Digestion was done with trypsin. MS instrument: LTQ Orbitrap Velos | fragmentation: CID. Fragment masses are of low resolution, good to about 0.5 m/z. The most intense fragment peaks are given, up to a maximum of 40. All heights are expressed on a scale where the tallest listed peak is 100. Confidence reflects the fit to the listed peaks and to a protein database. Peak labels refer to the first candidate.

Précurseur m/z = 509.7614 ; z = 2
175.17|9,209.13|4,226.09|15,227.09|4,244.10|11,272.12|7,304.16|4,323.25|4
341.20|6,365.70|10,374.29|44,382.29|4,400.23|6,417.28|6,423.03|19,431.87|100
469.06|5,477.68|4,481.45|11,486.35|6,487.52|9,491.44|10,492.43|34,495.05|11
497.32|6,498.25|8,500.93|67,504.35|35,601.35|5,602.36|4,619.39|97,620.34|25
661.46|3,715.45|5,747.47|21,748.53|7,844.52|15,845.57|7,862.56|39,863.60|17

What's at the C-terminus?
Arginine, symbol R.

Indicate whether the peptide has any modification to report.
Modifications to report: none.

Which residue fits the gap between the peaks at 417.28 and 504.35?
Gap of 87.07 observed, consistent with residue mass 87.03 for serine (S).

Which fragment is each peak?
175.17 (y1 +R); 304.16 (y2 +E); 417.28 (y3 +L); 504.35 (y4 +S); 619.39 (y5 +D); 747.47 (y6 +K); 374.29 (y6(2+)); 862.56 (y7 +D); 431.87 (y7(2+)); 481.45 (y8(2+) +V); 272.12 (b3 +GVD); 715.45 (b7); 486.35 (y4-H2O); 601.35 (y5-H2O); 382.29 (b4-H2O); 497.32 (b5-H2O); 498.25 (b5-NH3); 244.10 (a3); 423.03 (b8(2+) or y7-H2O(2+)); 844.52 (b8 or y7-H2O); 500.93 (parent-H2O(2+)); 620.34 (y5 iso1); 748.53 (y6 iso1); 863.60 (y7 iso1)

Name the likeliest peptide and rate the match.
GVDKDSLER (0.99)

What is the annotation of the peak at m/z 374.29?
The peak at m/z 374.29 belongs to y6(2+), i.e. the last 6 residues (KDSLER), charge 2+.

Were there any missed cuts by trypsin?
The count is 1, after K4.